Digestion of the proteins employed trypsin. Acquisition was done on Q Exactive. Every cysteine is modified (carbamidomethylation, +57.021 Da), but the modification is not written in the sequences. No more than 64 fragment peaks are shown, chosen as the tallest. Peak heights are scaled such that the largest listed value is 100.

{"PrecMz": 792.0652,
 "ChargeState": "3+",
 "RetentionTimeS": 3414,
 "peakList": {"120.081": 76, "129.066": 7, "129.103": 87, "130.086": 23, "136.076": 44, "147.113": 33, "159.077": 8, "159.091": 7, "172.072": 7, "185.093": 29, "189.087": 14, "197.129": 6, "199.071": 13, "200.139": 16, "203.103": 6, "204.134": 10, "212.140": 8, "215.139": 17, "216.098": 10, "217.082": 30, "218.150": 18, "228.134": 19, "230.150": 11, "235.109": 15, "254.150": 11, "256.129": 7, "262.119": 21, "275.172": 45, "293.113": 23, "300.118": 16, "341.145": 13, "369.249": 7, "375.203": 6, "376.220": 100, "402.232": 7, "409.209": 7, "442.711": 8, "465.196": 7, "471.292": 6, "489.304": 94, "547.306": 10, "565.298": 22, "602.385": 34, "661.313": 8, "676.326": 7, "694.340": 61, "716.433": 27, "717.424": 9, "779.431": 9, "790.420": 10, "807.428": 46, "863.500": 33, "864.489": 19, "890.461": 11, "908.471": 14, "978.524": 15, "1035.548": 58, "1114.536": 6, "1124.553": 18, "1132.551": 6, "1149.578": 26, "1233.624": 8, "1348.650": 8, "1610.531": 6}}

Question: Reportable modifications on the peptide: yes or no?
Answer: No, none to report.

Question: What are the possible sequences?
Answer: {"KTTAYELTTDTNGDFNILTGAK": 0.99}

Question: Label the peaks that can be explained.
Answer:
120.08,immonium F
129.07,internal-GA
129.10,y1-H2O
130.09,y1-NH3
136.08,immonium Y
147.11,y1
159.08,internal-TG
172.07,internal-NG
185.09,internal-TT-H2O
189.09,internal-TD-CO
197.13,internal-LT-H2O
199.07,internal-TD-H2O
200.14,y2-H2O
203.10,internal-TT
212.14,b2-H2O
215.14,internal-LT
216.10,internal-TN
217.08,internal-TD
218.15,y2
228.13,internal-NI
230.15,b2
235.11,internal-AY
262.12,internal-FN
275.17,y3
293.11,internal-YE
375.20,internal-FNI
376.22,y4
402.23,b4
465.20,internal-TAYE
471.29,y5-H2O
489.30,y5
565.30,b5
602.39,y6
661.31,b12-H2O²⁺
676.33,b6-H2O
694.34,b6
716.43,y7
779.43,a7
807.43,b7
863.50,y8
890.46,b8-H2O
908.47,b8
978.52,y9
1035.55,y10
1114.54,b21²⁺
1124.55,b10
1132.55,y11-NH3
1149.58,y11
1233.62,y12-NH3
1348.65,y13-NH3

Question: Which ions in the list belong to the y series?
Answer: y1, y2, y3, y4, y5, y6, y7, y8, y9, y10 and y11.

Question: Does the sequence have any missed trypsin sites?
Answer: 1, located after K1.